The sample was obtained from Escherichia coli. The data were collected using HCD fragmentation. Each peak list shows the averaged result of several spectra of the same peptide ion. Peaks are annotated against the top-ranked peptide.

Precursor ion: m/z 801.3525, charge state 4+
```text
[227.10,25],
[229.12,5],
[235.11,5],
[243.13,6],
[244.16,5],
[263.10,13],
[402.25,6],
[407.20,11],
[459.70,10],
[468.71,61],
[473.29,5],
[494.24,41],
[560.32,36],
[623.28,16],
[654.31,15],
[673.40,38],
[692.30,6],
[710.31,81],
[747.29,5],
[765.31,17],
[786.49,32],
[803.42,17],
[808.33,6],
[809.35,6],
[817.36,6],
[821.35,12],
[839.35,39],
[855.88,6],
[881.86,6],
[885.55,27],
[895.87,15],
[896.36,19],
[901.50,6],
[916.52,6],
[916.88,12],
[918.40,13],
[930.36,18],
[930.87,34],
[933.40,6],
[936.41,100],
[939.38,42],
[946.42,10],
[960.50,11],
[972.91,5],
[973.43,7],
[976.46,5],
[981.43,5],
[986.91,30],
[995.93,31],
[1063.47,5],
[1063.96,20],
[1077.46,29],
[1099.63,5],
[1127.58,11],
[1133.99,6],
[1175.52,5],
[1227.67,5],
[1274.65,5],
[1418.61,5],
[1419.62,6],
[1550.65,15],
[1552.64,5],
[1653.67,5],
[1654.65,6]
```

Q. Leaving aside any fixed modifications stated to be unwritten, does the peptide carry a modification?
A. No, none.

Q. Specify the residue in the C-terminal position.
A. R, that is, arginine.

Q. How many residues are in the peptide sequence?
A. The peptide has 26 residues.

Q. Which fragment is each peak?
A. {"y3": 407.20, "y4": 494.24, "y5": 623.28, "y6": 710.31, "y7": 839.35, "y8": 936.41, "y8²⁺": 468.71, "y16²⁺": 976.46, "b2": 263.10, "b12": 1550.65, "b13": 1653.67, "b14²⁺": 895.87, "b15²⁺": 939.38, "b16²⁺": 995.93, "b17²⁺": 1077.46, "b18²⁺": 1133.99, "y6-H2O": 692.30, "y7-H2O": 821.35, "y8-H2O": 918.40, "y8-H2O²⁺": 459.70, "y11-H2O²⁺": 654.31, "b15-H2O²⁺": 930.36, "b15-NH3²⁺": 930.87, "b16-H2O²⁺": 986.91, "a2": 235.11, "int PE": 227.10, "b14²⁺ 13C": 896.36}

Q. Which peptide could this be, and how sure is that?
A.
* FDFPDRDDENWLCHSLYLPESESMTR (0.99)

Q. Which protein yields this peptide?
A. Succinate dehydrogenase flavoprotein subunit (sdhA, P0AC41), residues 543 to 568.

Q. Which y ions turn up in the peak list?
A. y3, y4, y5, y6, y7, y8 and y16.